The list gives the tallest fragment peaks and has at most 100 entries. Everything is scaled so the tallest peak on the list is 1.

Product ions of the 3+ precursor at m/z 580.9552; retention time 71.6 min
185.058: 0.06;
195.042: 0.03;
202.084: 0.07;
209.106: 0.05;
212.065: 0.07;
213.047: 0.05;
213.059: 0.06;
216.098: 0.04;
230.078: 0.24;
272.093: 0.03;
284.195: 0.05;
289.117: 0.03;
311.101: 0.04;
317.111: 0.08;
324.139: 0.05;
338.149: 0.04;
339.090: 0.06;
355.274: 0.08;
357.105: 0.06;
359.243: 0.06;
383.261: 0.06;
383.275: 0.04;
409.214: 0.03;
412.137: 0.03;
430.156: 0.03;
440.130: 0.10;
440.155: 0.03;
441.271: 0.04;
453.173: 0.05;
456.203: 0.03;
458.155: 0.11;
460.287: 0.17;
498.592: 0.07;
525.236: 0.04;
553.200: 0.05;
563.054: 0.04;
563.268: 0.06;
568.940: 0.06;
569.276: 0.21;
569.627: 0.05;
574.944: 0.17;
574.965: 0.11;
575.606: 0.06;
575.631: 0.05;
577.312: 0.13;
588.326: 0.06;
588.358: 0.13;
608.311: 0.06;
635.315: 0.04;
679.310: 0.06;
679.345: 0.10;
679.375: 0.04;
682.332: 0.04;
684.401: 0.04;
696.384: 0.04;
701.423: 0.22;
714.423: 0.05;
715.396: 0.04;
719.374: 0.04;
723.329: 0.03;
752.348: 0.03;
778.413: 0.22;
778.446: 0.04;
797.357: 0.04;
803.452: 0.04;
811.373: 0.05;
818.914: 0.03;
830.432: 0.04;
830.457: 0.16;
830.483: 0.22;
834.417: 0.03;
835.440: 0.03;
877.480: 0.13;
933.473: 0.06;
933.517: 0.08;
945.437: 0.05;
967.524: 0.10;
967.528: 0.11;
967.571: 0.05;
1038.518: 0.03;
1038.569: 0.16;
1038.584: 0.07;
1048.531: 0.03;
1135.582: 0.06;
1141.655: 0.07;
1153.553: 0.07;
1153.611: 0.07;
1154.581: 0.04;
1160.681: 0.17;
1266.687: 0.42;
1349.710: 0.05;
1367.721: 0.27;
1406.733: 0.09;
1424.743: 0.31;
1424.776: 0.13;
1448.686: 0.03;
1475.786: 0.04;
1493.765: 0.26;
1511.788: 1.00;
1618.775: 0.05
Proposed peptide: DNSGTIDAHELQTALR, 0.99
Modified residues: none
Calculated monoisotopic mass: 1739.8438 Da
Precursor error: -0.0 ppm
Cleavages seen: 12 of 15
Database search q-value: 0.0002
Protein match: Programmed cell death protein 6 (D915_006471, A0A4E0R6U6)
Protein positions: 87-102
Organism: Fasciola hepatica
Measured neutral mass: 1739.844 Da
Matched peaks:
| m/z | ion |
|---|---|
| 202.084 | a2 |
| 209.106 | int. AH |
| 212.065 | b2-H2O |
| 213.047 | b2-NH3 |
| 230.078 | b2 |
| 289.117 | a3 |
| 317.111 | b3 |
| 338.149 | int. AHE |
| 357.105 | b4-NH3 |
| 359.243 | y3 |
| 453.173 | int. DAHE |
| 456.203 | b9^2 |
| 458.155 | b5-NH3 |
| 460.287 | y4 |
| 574.944 | precursor-H2O^3 |
| 577.312 | y10^2 |
| 588.358 | y5 |
| 684.401 | y6-NH3 |
| 701.423 | y6 |
| 830.483 | y7 |
| 967.528 | y8 |
| 1038.569 | y9 |
| 1135.582 | y10-H2O |
| 1153.611 | y10 |
| 1266.687 | y11 |
| 1349.710 | y12-H2O |
| 1367.721 | y12 |
| 1406.733 | y13-H2O |
| 1424.743 | y13 |
| 1493.765 | y14-H2O |
| 1511.788 | y14 |

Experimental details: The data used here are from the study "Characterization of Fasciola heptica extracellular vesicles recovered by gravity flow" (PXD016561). Sample source (organism): Fasciola hepatica. Conditions of this sample: material: extracellular vesicles from excretory-secretory products; time: adult stage, 5 h culture; extract: gravity flow dialysis isolation. Digestion: trypsin.